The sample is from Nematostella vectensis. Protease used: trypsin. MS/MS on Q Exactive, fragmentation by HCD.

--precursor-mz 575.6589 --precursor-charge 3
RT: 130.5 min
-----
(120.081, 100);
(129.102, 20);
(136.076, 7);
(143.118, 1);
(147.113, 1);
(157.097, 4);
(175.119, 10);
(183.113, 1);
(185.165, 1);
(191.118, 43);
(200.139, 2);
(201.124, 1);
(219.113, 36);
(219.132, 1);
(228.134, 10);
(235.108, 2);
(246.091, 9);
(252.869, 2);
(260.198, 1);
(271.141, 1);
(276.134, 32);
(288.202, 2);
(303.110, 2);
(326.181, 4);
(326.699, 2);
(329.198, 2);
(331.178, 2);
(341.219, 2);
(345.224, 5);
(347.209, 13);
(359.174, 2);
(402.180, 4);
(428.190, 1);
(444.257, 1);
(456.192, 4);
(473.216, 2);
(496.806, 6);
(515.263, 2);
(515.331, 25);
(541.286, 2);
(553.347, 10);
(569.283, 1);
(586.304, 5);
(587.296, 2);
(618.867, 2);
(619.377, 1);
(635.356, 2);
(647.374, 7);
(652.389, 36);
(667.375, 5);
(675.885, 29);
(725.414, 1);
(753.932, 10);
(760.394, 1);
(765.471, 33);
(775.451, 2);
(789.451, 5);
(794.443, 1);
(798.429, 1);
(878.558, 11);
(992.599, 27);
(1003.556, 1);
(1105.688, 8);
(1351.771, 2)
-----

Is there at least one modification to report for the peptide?
No.

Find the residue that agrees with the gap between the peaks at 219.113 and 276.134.
Subtraction gives 57.021, which matches the residue mass of glycine (G) (57.021).

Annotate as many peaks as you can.
ion	m/z
y1 +R	175.119
y2 +L	288.202
y3 +G	345.224
y5 +GL	515.331
y6 +H	652.389
y6^2	326.699
y7 +L	765.471
y8 +I	878.558
y9 +N	992.599
y9^2	496.806
y10 +I	1105.688
y10^2	553.347
y11^2 +M	618.867
y12^2 +G	647.374
y13^2 +G	675.885
y14^2 +V	725.414
y15^2 +G	753.932
y16^2 +A	789.451
b2 +FA	219.113
b3 +G	276.134
y6-NH3	635.356
y13-NH3^2	667.375
a2	191.118
int(GV-CO)	129.102
int(GV)	157.097
int(IN-CO)	200.139
int(IN)	228.134
int(GGM)	246.091
int(GVGG)	271.141
int(INI)	341.219
int(MIN)	359.174
immonium F	120.081

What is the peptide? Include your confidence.
FAGVGGMINILHGLGLR
Confidence: 99%

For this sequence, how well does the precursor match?
The theoretical m/z is 575.6591, which gives an error of -0.4 ppm.

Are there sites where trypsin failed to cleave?
Missed cleavages: none.

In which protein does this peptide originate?
Uncharacterized protein (NEMVEDRAFT_v1g235305, A7SDG1), residues 128 to 144.

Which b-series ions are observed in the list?
b2 and b3.